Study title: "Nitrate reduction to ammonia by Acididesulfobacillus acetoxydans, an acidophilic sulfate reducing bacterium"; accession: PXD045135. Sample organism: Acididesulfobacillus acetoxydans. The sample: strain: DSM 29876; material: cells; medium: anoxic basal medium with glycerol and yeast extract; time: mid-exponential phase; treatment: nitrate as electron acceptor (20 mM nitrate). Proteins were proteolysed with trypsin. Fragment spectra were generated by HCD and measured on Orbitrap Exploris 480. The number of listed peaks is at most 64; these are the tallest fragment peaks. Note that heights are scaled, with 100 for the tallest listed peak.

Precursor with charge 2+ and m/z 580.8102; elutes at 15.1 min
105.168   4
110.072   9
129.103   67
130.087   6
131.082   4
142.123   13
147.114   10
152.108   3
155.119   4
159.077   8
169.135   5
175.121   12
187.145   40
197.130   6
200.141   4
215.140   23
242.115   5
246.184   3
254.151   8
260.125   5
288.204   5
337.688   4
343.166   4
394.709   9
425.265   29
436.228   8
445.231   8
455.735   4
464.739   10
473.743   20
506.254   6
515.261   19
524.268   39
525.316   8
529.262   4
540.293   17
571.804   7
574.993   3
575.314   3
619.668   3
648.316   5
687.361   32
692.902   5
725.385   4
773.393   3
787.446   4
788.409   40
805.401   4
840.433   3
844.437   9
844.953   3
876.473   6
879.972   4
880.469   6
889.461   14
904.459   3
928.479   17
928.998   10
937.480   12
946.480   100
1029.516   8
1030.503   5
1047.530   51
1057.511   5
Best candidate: ITGTTFDHLR (prob. 0.99)
Modifications: none
Precursor error: +6.3 ppm
Matched intensity: 67%
Bonds covered: 9 of 9
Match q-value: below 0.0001
Neutral mass: 1159.606 Da
Labelled peaks:
imm H 110.072
int(TG-CO) 131.082
int(TG) 159.077
y1 175.121
a2 187.145
b2-H2O 197.130
b2 215.140
int(TGT-H2O) 242.115
b3-H2O 254.151
int(TGT) 260.125
y2 288.204
y6²⁺ 394.709
y3 425.265
y7-H2O²⁺ 436.228
y7²⁺ 445.231
y8-H2O²⁺ 464.739
y8²⁺ 473.743
y9-H2O²⁺ 515.261
y9²⁺ 524.268
y4 540.293
prec-H2O²⁺ 571.804
y5 687.361
y6 788.409
y7 889.461
y8 946.480
y9-H2O 1029.516
y9-NH3 1030.503
y9 1047.530